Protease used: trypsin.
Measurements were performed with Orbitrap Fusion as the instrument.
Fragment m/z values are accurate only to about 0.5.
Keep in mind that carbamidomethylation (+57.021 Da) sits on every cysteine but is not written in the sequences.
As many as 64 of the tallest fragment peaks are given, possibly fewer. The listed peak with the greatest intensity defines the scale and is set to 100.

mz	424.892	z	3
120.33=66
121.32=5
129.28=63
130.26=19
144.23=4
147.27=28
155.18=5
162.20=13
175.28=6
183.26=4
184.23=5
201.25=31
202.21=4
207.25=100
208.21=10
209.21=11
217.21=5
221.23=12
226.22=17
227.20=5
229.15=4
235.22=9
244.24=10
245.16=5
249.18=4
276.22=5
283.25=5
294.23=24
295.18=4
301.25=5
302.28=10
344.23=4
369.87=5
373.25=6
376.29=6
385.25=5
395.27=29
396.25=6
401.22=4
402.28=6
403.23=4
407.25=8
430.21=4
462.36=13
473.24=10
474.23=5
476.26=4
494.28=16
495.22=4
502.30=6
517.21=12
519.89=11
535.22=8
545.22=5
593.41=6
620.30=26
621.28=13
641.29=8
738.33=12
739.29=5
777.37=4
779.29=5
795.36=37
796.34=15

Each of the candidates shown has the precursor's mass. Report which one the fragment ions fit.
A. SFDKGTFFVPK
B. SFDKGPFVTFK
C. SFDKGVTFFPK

B
b and y ions matched: 11 for A, 14 for B and 10 for C.

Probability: 0.99
Fragment annotation:
m/z 207.25: a_2
m/z 120.33: immonium F
m/z 129.28: y_1-H2O
m/z 795.36: y_7
m/z 395.27: y_3
m/z 147.27: y_1
m/z 294.23: y_2
m/z 494.28: y_4
m/z 796.34: y_7 iso1
m/z 462.36: y_8(2+)
m/z 517.21: b_5-H2O
m/z 738.33: y_6
m/z 519.89: y_9(2+)
m/z 235.22: b_2
m/z 535.22: b_5
m/z 641.29: y_5
m/z 396.25: y_3 iso1
m/z 593.41: y_10(2+)
m/z 779.29: b_7
m/z 369.87: y_6(2+)
m/z 739.29: y_6 iso1
m/z 276.22: y_2-H2O
m/z 495.22: y_4 iso1
m/z 476.26: y_4-H2O